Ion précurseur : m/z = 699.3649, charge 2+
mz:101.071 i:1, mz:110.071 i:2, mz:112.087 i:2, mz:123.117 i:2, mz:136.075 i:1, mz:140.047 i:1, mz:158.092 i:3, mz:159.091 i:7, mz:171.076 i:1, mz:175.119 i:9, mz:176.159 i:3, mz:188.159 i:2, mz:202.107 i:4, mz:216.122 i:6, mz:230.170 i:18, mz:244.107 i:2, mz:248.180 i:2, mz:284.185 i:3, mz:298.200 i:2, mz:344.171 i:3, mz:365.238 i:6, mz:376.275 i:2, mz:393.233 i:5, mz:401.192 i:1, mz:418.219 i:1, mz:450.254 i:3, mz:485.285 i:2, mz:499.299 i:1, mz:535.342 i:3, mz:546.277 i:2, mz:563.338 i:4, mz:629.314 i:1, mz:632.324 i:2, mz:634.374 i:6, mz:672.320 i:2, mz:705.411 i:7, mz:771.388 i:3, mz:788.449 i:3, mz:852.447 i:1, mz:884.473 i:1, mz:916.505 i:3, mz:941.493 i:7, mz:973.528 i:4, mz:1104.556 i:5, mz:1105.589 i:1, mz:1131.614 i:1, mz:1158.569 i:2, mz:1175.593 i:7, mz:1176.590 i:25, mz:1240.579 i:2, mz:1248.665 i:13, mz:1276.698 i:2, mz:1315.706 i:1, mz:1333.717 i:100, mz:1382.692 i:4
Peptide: (tmt)-YGLAAM(ox)QGWR (0.99)
Molecular formula: C60[13C]4H97N16[15N]O16S; Intensity explained: 35%; Cleavages seen: 8 of 9; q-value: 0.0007; From protein: PPM-type phosphatase domain-containing protein (NEMVEDRAFT_v1g213347, A7SJS2); Residues: 24-33; Residues the ladder does not order: G8-W9
Fragment ions: 230.170 = cleaved tag, 175.119 = y1, 941.493 = y9-CH4SO, 705.411 = b5, 159.091 = imm. W, 365.238 = a1, 634.374 = b4, 393.233 = b1, 563.338 = b3, 973.528 = b8-CH4SO, 788.449 = b6-CH4SO, 450.254 = b2, 771.388 = y7-CH4SO, 158.092 = y1-NH3, 535.342 = a3, 344.171 = y2-NH3, 916.505 = b7-CH4SO, 546.277 = y4, 112.087 = imm. R-NH3, 101.071 = imm. Q, 401.192 = y3-NH3, 884.473 = y8-CH4SO, 852.447 = b6, 629.314 = y5-CH4SO, 418.219 = y3, 136.075 = imm. Y

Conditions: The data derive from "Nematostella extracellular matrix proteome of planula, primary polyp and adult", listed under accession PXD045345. The sample was prepared from Nematostella vectensis. Sample details: material: decellularized mesoglea (extracellular matrix). Proteolytic enzyme: trypsin. The instrument was Q Exactive.